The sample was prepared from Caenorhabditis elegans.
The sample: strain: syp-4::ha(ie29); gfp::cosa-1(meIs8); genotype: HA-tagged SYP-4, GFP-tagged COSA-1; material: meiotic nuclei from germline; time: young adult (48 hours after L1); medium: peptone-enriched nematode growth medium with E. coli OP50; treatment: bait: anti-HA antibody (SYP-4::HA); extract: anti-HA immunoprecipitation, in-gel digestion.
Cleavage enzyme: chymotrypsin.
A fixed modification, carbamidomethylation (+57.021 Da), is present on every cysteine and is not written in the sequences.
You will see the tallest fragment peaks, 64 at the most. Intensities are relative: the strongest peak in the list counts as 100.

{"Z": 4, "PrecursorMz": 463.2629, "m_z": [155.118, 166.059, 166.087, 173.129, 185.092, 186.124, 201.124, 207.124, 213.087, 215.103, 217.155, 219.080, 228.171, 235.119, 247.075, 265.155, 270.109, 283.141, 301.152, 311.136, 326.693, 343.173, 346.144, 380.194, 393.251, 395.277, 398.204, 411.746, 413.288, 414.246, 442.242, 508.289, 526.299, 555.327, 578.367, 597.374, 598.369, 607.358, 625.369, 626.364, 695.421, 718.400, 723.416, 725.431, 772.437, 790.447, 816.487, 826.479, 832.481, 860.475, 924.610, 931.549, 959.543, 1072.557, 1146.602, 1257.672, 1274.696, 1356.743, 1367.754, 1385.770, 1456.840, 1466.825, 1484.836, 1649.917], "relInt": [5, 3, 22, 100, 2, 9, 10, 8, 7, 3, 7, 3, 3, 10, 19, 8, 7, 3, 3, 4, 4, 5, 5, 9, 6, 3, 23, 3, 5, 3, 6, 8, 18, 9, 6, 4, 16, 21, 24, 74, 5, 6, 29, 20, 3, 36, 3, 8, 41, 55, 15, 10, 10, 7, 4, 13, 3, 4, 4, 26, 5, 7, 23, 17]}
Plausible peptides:
1. TVGERVIAPHPDGKKVF (prob. 90%)
PTMs: none; Elemental formula: C84H136N24O23; Theoretical neutral mass: 1849.0210 Da; Error: +0.8 ppm; Intensity explained: 36%; Bond coverage: 7 of 16; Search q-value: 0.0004; From protein: Tudor domain-containing protein (smr-1, Q95Y51)
Matched peaks: 166.09 y_1, 265.16 y_2, 393.25 y_3, 578.37 y_5, 790.45 y_7, 1649.92 y_15, 201.12 b_2, 826.48 b_8, 772.44 y_7-H2O, 173.13 a_2, 270.11 internal PDG, 301.15 internal DGK, 343.17 internal GER, 398.20 internal PDGK, 413.29 internal GKKV, 442.24 internal VGER, 526.30 internal PDGKK, 625.37 internal PDGKKV